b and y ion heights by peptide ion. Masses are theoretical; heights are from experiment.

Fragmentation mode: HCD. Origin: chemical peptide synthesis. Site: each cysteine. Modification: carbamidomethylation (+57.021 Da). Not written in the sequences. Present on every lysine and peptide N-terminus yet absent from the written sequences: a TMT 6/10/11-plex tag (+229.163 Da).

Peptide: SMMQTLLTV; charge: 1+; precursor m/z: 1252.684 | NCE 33
219.134 = 10 "y2", 317.202 = 150 "b1", 448.243 = 310 "b2", 579.283 = 430 "b3", 707.342 = 620 "b4",
808.389 = 1000 "b5", 921.474 = 980 "b6", 1034.558 = 660 "b7", 1135.605 = 200 "b8"

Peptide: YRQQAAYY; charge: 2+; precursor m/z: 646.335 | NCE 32
182.081 = 180 "y1", 345.145 = 310 "y2", 393.234 = 40 "b1", 403.230 = 160 "b4^2+", 438.748 = 350 "b5^2+",
474.267 = 1000 "b6^2+", 549.335 = 80 "b2", 555.798 = 860 "b7^2+", 677.393 = 60 "b3", 805.452 = 50 "b4",
876.489 = 130 "b5", 899.437 = 60 "y7", 947.526 = 420 "b6", 1110.589 = 70 "b7"

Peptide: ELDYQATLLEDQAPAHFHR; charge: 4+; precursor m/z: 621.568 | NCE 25
175.119 = 80 "y1", 312.178 = 50 "y2", 359.213 = 20 "b1", 382.701 = 90 "y6^2+", 418.220 = 30 "y7^2+",
440.886 = 30 "y11^3+", 459.246 = 70 "y3", 472.297 = 50 "b2", 478.581 = 20 "y12^3+", 482.249 = 70 "y8^2+",
512.264 = 20 "y13^3+", 539.763 = 190 "y9^2+", 587.324 = 630 "b3", 596.305 = 60 "y4", 604.284 = 530 "y10^2+",
660.826 = 1000 "y11^2+", 667.342 = 20 "y5", 717.368 = 420 "y12^2+", 750.387 = 340 "b4", 764.395 = 330 "y6",
767.892 = 410 "y13^2+", 803.410 = 390 "y14^2+", 835.432 = 70 "y7", 867.440 = 20 "y15^2+", 878.446 = 200 "b5",
949.483 = 140 "b6", 963.491 = 40 "y8", 1006.485 = 20 "y17^2+", 1050.531 = 80 "b7", 1078.518 = 40 "y9",
1163.615 = 20 "b8", 1207.560 = 30 "y10"

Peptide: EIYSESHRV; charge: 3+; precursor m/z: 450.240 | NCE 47
206.127 = 50 "y3^2+", 249.643 = 20 "y4^2+", 274.187 = 60 "y2", 359.213 = 1000 "b1", 411.246 = 70 "y3",
472.297 = 320 "b2", 498.278 = 110 "y4", 627.321 = 20 "y5", 635.360 = 40 "b3", 714.353 = 50 "y6",
722.392 = 10 "b4"